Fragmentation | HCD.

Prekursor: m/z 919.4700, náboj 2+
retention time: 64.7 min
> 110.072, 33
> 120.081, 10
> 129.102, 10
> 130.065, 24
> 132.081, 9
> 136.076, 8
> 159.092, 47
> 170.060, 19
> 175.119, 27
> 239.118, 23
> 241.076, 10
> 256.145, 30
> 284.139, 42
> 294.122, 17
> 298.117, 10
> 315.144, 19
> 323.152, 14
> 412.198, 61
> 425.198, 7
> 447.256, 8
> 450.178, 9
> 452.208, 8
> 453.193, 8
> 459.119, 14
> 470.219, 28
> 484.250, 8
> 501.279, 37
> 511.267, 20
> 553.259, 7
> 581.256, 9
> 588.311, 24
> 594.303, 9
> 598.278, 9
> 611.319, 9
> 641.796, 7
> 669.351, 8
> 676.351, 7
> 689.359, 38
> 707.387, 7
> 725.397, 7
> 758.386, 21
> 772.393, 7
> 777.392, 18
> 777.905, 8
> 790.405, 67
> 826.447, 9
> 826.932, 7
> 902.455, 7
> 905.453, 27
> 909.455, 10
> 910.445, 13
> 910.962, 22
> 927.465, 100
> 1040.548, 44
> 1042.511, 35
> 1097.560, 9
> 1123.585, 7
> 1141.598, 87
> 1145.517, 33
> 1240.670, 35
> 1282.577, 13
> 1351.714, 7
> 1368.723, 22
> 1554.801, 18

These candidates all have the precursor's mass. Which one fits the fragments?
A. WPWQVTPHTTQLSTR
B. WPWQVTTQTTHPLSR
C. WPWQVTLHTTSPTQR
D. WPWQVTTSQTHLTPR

(C)
Match counts for b and y ions: 11 for A, 11 for B, 15 for C and 11 for D.

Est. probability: 99%
Peaks accounted for: 927.47: y8, 1141.60: y10, 790.41: y7, 412.20: int. PWQ, 159.09: immonium W, 1040.55: y9, 284.14: b2, 689.36: y6, 501.28: y4, 1240.67: y11, 110.07: immonium H, 256.15: a2, 470.22: b3, 175.12: y1, 588.31: y5, 910.96: prec-NH3^2, 1368.72: y12, 511.27: int. PWQV, 315.14: int. WQ, 1554.80: y13, 910.45: y8-NH3, 909.46: y8-H2O, 598.28: b4, 581.26: b4-NH3, 452.21: b3-H2O, 484.25: y4-NH3, 777.91: y13^2, 1123.59: y10-H2O, 725.40: int. PWQVTL, 676.35: y12-NH3^2, 772.39: y7-H2O